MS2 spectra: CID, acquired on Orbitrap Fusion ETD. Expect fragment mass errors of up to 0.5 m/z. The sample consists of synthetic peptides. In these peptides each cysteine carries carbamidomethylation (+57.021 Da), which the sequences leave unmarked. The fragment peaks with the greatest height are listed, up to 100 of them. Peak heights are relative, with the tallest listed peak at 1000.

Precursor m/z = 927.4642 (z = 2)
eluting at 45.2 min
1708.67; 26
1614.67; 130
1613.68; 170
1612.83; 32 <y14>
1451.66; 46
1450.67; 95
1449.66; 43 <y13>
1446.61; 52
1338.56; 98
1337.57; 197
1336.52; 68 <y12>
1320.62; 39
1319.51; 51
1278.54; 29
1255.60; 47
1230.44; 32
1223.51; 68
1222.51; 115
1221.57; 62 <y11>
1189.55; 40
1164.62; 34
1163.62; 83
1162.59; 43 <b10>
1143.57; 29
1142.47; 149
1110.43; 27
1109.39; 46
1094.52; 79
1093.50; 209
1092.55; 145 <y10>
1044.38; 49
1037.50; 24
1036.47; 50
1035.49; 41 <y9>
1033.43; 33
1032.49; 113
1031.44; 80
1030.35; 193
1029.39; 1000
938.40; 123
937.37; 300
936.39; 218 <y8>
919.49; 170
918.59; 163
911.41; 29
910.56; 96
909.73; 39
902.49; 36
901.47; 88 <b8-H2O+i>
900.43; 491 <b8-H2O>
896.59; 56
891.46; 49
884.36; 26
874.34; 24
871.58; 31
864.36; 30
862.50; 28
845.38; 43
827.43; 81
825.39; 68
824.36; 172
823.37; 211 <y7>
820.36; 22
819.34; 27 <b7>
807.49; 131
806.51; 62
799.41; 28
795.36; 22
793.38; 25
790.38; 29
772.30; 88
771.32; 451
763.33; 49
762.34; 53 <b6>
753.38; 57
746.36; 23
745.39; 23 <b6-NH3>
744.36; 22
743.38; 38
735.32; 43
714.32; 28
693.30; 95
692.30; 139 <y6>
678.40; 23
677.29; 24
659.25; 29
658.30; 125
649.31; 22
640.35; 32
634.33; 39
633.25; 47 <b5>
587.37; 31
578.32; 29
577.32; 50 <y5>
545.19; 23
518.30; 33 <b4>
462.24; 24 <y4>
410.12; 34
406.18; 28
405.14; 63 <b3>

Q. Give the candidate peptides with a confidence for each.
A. LQYLDEGVLMDDTTLK (prob. 99%)

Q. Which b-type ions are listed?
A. b3, b4, b5, b6, b7 and b10.

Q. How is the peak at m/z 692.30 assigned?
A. The peak at m/z 692.30 comes from y6, that is, the last 6 residues (DDTTLK), charge 1+.